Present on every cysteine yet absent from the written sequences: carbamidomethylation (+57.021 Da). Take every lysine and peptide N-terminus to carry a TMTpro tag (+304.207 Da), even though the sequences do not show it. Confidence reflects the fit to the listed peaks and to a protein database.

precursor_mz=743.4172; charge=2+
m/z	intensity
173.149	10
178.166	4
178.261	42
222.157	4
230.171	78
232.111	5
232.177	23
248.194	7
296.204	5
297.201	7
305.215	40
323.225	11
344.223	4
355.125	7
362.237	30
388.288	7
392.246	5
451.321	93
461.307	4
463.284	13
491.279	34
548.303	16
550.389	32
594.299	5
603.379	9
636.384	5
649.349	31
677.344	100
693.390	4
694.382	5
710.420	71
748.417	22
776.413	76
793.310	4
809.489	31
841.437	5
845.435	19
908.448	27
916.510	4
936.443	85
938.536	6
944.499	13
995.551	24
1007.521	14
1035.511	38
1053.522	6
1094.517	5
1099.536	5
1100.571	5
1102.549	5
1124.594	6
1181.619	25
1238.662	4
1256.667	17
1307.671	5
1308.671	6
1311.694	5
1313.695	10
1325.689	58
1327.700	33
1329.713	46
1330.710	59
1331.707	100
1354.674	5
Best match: GEGEVCVK (0.99)
Intensity explained: 54%
Cleavages seen: 7 of 7
Protein match: Long-chain-fatty-acid--CoA ligase 1 (Acsl1, P41216)
Protein positions: 505-512
Organism: Mus musculus
Precursor neutral mass: 1484.820 Da
Order not fixed by the main ion series: none
Assignments: y1 = 451.321 | y2 = 550.389 | y3 = 710.420 | y4 = 809.489 | y5 = 938.536 | y6 = 995.551 | y7 = 1124.594 | b1 = 362.237 | b2 = 491.279 | b3 = 548.303 | b4 = 677.344 | b5 = 776.413 | b6 = 936.443 | b7 = 1035.511 | y3-NH3 = 693.390 | a2 = 463.284 | a4 = 649.349 | a5 = 748.417 | a6 = 908.448 | a7 = 1007.521 | cleaved tag = 305.215

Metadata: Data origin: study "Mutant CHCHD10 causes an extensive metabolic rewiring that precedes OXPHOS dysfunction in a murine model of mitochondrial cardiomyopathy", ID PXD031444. Source organism: Mus musculus. Sample conditions: material: heart. Protein cleavage by trypsin. The instrument was Orbitrap Fusion Lumos, and the fragmentation method was HCD.